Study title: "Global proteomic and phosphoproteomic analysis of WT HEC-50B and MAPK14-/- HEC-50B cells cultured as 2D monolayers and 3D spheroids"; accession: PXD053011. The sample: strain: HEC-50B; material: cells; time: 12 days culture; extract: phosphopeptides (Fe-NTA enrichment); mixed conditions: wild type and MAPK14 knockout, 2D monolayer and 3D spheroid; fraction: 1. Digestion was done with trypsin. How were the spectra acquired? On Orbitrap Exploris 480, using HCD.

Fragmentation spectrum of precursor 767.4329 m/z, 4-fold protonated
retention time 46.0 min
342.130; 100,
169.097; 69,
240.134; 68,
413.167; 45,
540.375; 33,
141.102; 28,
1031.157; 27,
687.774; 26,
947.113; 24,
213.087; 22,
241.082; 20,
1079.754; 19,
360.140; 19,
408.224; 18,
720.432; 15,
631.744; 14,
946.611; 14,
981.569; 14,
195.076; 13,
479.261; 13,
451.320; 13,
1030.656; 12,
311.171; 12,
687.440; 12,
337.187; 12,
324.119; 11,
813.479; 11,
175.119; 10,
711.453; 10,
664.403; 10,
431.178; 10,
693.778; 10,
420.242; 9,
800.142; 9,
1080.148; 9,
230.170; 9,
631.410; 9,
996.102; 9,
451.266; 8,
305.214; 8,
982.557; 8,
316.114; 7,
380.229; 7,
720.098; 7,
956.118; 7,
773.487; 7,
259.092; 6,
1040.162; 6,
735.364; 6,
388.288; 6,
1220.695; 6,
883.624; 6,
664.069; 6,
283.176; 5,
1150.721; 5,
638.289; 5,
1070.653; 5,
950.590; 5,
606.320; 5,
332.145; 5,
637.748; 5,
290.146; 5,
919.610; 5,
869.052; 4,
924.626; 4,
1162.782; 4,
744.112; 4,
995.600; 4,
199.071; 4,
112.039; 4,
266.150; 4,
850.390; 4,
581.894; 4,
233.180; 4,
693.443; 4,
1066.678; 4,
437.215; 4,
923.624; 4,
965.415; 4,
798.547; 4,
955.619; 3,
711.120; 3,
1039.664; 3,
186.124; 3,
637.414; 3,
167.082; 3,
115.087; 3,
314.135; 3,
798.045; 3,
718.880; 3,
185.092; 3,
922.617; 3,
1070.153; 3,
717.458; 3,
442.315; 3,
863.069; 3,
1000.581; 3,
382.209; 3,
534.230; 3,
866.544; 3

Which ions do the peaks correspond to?
| m/z | ion |
|---|---|
| 240.134 | APA internal |
| 241.082 | b(2)-H2O |
| 259.092 | b(2) |
| 266.150 | PAP internal |
| 305.214 | cleaved tag |
| 311.171 | APAA internal |
| 332.145 | a(3) |
| 337.187 | PAAP internal |
| 342.130 | b(3)-H2O |
| 360.140 | b(3) |
| 408.224 | PAAPA internal |
| 413.167 | b(4)-H2O |
| 431.178 | b(4) |
| 442.315 | y(2)++ |
| 451.320 | y(1) |
| 479.261 | PAAPAA internal |
| 540.375 | y(4)++ |
| 581.894 | y(5)-H3PO4++ |
| 664.069 | y(9)+++ |
| 664.403 | y(9)+++ isotope |
| 720.098 | y(11)+++ |
| 720.432 | y(11)+++ isotope |
| 798.045 | y(6)-H3PO4++ |
| 798.547 | y(6)-H3PO4++ isotope |
| 883.624 | y(2) |
| 946.611 | y(9)-H3PO4++ |
| 947.113 | y(9)-H3PO4++ isotope |
| 995.600 | y(9)++ |
| 996.102 | y(9)++ isotope |
| 1030.656 | y(11)-H3PO4++ |
| 1031.157 | y(11)-H3PO4++ isotope |
| 1162.782 | y(5)-H3PO4 |

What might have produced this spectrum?
[Acetyl]-SETAPAAPAAPAPAEK[TMTpro]T[Phospho]PVK[TMTpro]K[TMTpro], probability 0.99